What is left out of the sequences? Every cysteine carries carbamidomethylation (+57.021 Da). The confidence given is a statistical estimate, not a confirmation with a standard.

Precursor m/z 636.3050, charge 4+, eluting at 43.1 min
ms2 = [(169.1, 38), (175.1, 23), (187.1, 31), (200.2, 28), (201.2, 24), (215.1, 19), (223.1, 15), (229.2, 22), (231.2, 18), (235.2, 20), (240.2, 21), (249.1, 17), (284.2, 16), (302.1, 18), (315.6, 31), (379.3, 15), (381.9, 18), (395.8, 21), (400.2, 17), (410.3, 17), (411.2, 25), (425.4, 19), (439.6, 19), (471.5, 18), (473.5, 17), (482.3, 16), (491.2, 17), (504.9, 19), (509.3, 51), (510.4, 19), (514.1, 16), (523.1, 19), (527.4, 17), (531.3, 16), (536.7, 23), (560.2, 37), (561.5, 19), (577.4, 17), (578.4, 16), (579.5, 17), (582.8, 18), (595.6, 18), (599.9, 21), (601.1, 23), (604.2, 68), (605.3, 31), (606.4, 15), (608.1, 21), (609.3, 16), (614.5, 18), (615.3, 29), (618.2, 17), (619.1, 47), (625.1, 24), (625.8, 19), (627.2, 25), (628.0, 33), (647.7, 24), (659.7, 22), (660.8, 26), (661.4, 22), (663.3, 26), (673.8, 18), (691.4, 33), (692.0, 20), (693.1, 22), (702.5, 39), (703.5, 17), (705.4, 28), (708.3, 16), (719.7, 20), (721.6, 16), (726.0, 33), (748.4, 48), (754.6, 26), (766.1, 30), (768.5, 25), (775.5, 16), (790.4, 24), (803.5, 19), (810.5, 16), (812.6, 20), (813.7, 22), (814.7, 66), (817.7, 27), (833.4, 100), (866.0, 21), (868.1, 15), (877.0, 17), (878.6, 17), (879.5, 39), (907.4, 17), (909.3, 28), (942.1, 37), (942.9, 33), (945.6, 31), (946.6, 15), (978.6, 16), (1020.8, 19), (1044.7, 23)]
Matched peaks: 175.1 -> y1 +R, 702.5 -> y6, 945.6 -> y8 +QD, 1044.7 -> y9 +V, 748.4 -> y13^2, 812.6 -> y14^2 +Q, 877.0 -> y15^2 +E, 790.4 -> b7, 625.1 -> b11^2, 691.4 -> b6 or y12^2, 703.5 -> y6 isotope, 946.6 -> y8 isotope
Proposed sequence: EFGEDLVEQNSSYVQDSPSKKR, probability 0.98
Mods: none; Precursor mass error: -2.9 ppm; Intensity explained: 13%; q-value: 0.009; Taxon: Mus musculus; Precursor neutral mass: 2541.191 Da; Residues the ladder does not order: E1-V7, N10-S11, S12-Y13, Q15-D16, S17-K21

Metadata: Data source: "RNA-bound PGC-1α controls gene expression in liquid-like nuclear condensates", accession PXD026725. Sample from Mus musculus. enzyme=trypsin. Fragment m/z values are accurate only to about 0.5.